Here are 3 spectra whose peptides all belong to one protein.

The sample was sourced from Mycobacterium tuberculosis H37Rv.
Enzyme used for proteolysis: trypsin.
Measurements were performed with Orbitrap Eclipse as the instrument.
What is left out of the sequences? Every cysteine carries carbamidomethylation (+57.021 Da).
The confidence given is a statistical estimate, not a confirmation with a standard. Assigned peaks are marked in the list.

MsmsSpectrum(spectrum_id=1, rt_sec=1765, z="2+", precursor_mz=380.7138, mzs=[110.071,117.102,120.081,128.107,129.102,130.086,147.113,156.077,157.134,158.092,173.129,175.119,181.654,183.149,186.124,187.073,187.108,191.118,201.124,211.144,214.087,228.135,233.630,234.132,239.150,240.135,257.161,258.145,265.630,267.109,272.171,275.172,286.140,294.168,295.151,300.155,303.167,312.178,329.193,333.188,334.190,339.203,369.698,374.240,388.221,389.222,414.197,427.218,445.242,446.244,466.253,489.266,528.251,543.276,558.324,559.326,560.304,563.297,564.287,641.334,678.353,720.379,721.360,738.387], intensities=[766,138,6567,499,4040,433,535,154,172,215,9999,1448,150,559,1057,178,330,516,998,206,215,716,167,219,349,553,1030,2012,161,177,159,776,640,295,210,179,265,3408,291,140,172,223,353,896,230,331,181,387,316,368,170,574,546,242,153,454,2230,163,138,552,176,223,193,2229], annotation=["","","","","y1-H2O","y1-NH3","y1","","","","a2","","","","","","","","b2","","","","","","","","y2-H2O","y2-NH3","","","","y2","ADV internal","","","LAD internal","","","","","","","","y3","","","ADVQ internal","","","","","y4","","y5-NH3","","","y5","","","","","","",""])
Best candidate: SLADVQK
Match probability: 0.99

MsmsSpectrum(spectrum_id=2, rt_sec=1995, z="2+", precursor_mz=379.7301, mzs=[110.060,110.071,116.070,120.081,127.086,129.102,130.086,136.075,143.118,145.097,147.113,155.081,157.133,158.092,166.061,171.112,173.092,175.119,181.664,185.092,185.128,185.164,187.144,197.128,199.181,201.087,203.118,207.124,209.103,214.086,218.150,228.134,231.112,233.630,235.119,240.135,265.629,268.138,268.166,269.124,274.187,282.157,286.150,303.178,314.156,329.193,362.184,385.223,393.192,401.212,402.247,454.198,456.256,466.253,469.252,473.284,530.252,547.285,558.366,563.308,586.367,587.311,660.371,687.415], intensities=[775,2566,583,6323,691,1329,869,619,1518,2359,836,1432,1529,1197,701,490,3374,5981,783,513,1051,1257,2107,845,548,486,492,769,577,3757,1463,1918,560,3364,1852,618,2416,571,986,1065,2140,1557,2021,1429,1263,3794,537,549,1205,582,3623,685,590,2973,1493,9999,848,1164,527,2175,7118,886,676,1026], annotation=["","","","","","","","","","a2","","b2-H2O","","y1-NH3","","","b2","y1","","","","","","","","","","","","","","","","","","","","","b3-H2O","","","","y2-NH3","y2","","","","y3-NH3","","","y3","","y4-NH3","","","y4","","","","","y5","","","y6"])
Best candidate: ATLAVQR
Match probability: 0.99

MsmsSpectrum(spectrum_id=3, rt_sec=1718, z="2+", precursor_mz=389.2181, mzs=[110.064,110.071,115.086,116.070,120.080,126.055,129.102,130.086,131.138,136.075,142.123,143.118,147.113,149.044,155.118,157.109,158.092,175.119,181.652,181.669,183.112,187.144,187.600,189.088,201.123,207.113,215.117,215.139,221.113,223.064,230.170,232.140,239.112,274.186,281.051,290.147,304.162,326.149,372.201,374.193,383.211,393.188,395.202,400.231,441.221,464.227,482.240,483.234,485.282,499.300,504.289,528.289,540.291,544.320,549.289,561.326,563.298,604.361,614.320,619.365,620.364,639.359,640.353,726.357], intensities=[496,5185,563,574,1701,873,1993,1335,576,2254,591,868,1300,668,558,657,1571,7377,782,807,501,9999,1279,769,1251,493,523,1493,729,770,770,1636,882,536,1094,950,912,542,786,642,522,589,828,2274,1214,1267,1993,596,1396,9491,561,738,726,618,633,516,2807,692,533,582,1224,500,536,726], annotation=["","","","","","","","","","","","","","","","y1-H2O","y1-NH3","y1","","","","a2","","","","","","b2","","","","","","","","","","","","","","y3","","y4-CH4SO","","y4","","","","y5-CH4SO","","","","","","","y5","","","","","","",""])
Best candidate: TIVAM(+15.99)AR
Match probability: 0.95

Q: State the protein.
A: Phenolphthiocerol/phthiocerol polyketide synthase subunit B (ppsB, P9WQE5).